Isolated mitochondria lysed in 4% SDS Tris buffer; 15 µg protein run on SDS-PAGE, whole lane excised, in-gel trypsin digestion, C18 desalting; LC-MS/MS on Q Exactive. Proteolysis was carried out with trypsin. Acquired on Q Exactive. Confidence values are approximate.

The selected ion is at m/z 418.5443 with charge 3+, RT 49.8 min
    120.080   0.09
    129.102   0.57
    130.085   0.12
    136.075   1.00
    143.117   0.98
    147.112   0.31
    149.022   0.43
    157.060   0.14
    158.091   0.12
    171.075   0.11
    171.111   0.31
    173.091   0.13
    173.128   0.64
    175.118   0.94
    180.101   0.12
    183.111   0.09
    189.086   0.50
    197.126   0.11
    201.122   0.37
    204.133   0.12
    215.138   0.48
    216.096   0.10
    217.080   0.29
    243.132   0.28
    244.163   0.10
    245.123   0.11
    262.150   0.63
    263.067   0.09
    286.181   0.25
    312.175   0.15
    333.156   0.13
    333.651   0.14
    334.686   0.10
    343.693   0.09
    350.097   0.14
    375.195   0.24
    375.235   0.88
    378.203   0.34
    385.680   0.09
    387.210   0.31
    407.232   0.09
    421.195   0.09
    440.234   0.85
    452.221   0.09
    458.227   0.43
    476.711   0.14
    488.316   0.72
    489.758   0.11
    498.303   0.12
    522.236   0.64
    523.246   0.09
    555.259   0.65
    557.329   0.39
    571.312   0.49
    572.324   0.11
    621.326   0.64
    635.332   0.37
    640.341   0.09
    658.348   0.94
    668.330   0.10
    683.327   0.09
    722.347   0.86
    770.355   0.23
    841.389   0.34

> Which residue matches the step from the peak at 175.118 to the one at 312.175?
A residue mass of 137.059, that of histidine (H), matches the observed gap of 137.057.

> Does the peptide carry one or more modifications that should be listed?
None to report.

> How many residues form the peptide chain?
The peptide is 12 residues long.

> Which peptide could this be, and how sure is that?
GLLEASQDGAHR
Estimated confidence: 99%

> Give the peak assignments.
143.117 is a(2), 158.091 is y(1)-NH3, 171.111 is b(2), 175.118 is y(1), 312.175 is y(2), 333.156 is y(6)-H2O^2+, 333.651 is y(6)-NH3^2+, 385.680 is y(7)^2+, 421.195 is y(8)^2+, 440.234 is y(4), 476.711 is y(9)-H2O^2+, 555.259 is y(5), 571.312 is b(6), 683.327 is y(6), 770.355 is y(7), 841.389 is y(8)

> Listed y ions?
y1, y2, y4, y5, y6, y7 and y8.